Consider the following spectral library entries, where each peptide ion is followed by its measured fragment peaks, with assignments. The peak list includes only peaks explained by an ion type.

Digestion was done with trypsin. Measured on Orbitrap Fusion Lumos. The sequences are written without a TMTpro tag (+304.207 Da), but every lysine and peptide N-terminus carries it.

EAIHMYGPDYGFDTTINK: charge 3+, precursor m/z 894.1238
- 110.071 (30) imm. H
- 305.213 (29) intact tag
- 378.221 (96) b4++
- 443.740 (30) b5++
- 451.319 (54) y1
- 505.293 (20) b2
- 565.362 (60) y2
- 618.377 (100) b3
- 659.821 (46) b9++
- 678.446 (23) y3
- 755.432 (62) b4
- 769.859 (19) b11++
- 779.495 (16) y4
- 886.470 (26) b5
Match probability: 99%

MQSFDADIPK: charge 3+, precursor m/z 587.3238
- 120.081 (17) imm. F
- 263.103 (7) internal-FD
- 274.690 (29) y2++
- 305.214 (8) intact tag
- 350.134 (5) internal-SFD
- 436.254 (18) b1
- 451.319 (45) y1
- 548.372 (100) y2
- 564.313 (31) b2
- 633.334 (12) b3-H2O
- 651.344 (25) b3
- 798.416 (7) b4
- 913.437 (12) b5
- 1099.503 (40) b7
Match probability: 99%

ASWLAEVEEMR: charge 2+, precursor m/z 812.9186
- 175.119 (44) y1
- 305.214 (27) intact tag
- 306.159 (100) y2
- 348.256 (30) a1
- 376.251 (66) b1
- 435.201 (53) y3
- 463.282 (30) b2
- 621.367 (27) a3
- 649.362 (46) b3
- 663.310 (67) y5
- 762.447 (52) b4
- 833.483 (42) b5
- 863.390 (37) y7
- 962.524 (71) b6
- 976.474 (39) y8
- 1162.557 (31) y9
- 1249.585 (72) y10
Match probability: 99%

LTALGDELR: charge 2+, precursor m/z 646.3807
- 158.092 (12) y1-NH3
- 175.119 (51) y1
- 245.076 (6) internal-DE
- 271.176 (14) y2-NH3
- 286.139 (6) internal-LGD
- 288.202 (93) y2
- 305.214 (16) intact tag
- 390.304 (18) a1
- 399.234 (11) y3-H2O
- 417.245 (100) y3
- 418.298 (48) b1
- 519.345 (19) b2
- 589.293 (12) y5
- 590.383 (45) b3
- 637.373 (10) precursor-H2O++
- 702.376 (13) y6
- 703.467 (25) b4
- 760.485 (12) b5
- 773.412 (20) y7
- 874.460 (47) y8
- 875.517 (57) b6
- 976.561 (10) a7
- 1004.555 (44) b7
Match probability: 99%